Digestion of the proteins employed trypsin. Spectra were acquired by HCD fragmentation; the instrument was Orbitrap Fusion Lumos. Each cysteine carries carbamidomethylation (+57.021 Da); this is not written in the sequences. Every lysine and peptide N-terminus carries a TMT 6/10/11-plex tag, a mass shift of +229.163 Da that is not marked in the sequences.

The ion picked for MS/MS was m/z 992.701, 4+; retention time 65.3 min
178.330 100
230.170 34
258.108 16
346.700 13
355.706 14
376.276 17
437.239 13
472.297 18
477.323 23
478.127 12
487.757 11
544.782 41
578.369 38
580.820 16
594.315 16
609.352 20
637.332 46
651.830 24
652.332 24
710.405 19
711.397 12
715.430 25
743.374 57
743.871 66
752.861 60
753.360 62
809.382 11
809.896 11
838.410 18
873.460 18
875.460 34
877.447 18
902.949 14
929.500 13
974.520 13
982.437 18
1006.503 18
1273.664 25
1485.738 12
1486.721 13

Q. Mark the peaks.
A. 230.17 -> whole tag; 258.11 -> internal GEA; 346.70 -> b4-H2O++; 355.71 -> b4++; 376.28 -> y1; 437.24 -> b5++; 472.30 -> b2; 477.32 -> y2; 478.13 -> internal SDCD; 487.76 -> b6++; 544.78 -> b8++; 578.37 -> y3; 594.32 -> b9++; 609.35 -> b3; 637.33 -> y9++; 651.83 -> b10++; 652.33 -> b10++ isotope; 710.41 -> b4; 715.43 -> y4; 743.37 -> y11++; 743.87 -> y11++ isotope; 752.86 -> b12++; 753.36 -> b12++ isotope; 873.46 -> b5; 875.46 -> y5; 974.52 -> b6; 1006.50 -> y6; 1273.66 -> y9; 1485.74 -> y11

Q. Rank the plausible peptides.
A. IEHTYTGGVDSDLGEAMSDCDPDGPLMCHTTK, probability 99%